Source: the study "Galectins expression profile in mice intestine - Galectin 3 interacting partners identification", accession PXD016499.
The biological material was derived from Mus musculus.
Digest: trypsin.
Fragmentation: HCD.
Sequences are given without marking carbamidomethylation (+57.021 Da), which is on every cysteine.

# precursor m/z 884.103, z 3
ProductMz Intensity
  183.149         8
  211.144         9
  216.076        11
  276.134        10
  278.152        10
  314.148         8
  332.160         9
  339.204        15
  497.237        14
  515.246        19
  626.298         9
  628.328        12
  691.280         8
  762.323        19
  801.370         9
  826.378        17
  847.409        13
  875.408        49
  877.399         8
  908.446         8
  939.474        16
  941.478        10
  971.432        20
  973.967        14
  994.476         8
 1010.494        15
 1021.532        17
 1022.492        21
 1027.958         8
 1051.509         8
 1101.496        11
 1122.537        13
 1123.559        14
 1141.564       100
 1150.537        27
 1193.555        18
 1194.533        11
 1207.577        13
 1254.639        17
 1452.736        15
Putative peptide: YTPLQTPYSFPTMLALAEEGQHR
Conf.: probable, 90%
Modified residues: none
Formula: C120H180N30O36S
Monoisotopic mass: 2649.2897 Da
Explained intensity: 19%
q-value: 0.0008
From protein: CST complex subunit CTC1 (Ctc1, Q5SUQ9)
Taxon: Mus musculus
Observed mass: 2649.287 Da
Identified fragments:
m/z 626.298: y5
m/z 826.378: y7 +AE
m/z 939.474: y8 +L
m/z 1010.494: y9 +A
m/z 1254.639: y11 +ML
m/z 1452.736: y13 +PT
m/z 973.967: y17(2+)
m/z 1051.509: b9
m/z 497.237: y9-NH3(2+)